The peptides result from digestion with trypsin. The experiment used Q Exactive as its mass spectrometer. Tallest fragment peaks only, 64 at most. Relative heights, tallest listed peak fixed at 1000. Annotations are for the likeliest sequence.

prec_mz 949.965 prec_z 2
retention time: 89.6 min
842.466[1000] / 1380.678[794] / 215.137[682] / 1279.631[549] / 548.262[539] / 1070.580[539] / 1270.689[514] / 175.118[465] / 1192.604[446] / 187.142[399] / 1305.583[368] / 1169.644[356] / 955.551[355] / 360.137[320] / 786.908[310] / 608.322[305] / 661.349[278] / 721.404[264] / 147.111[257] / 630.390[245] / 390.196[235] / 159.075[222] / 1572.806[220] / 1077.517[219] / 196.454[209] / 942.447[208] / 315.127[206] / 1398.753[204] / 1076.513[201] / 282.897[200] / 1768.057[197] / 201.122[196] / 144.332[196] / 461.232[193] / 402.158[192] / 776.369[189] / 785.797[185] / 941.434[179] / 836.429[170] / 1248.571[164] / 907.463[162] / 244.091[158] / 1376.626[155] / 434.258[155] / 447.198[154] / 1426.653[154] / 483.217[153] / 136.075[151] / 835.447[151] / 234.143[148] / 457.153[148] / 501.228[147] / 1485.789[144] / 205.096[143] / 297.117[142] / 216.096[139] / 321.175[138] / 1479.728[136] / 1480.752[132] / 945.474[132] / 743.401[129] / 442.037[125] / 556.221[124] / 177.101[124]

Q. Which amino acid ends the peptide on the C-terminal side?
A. K, lysine.

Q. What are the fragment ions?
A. [(147.11, "y1 +K"), (234.14, "y2 +S"), (321.18, "y3 +S"), (434.26, "y4 +L"), (608.32, "y6 +SS"), (721.40, "y7 +I"), (836.43, "y8 +D"), (907.46, "y9 +A"), (1192.60, "y12 +GDL"), (1279.63, "y13 +S"), (1380.68, "y14 +T"), (1479.73, "y15 +V"), (159.08, "b2 +TG"), (315.13, "b4-18"), (402.16, "b5-18"), (501.23, "b6-18"), (941.43, "p-17^2")]

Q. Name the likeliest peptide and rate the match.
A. TGSSSVTSGDLADISSLSSK - 0.99